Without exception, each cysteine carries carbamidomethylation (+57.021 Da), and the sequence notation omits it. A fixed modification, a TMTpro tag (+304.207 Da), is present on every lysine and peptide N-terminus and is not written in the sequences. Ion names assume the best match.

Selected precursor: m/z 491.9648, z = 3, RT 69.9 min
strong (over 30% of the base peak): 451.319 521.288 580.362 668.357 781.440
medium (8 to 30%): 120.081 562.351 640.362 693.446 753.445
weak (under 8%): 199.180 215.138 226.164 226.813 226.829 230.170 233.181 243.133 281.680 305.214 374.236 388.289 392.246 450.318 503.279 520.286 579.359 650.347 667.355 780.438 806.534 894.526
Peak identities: 451.319: y1, 226.164: y1 2+, 580.362: y2, 693.446: y3, 806.534: y4, 392.246: b1, 521.288: b2, 668.357: b3, 781.440: b4, 894.526: b5, 562.351: y2-H2O, 281.680: y2-H2O 2+, 503.279: b2-H2O, 650.347: b3-H2O, 640.362: a3, 753.445: a4, 215.138: IE-CO internal, 243.133: IE internal, 120.081: imm F, 305.214: tag ion
Interpretation: SEFLIEK
Confidence: secure
Mods: only the fixed ones
Formula: C56[13C]14H114N10[15N]4O19
Theoretical neutral mass: 1472.8736 Da
Intensity explained: 91%
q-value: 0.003
Observed mass: 1472.873 Da
Order not fixed by the main ion series: none

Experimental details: Proteolysis was carried out with trypsin. MS used: Orbitrap Fusion Lumos.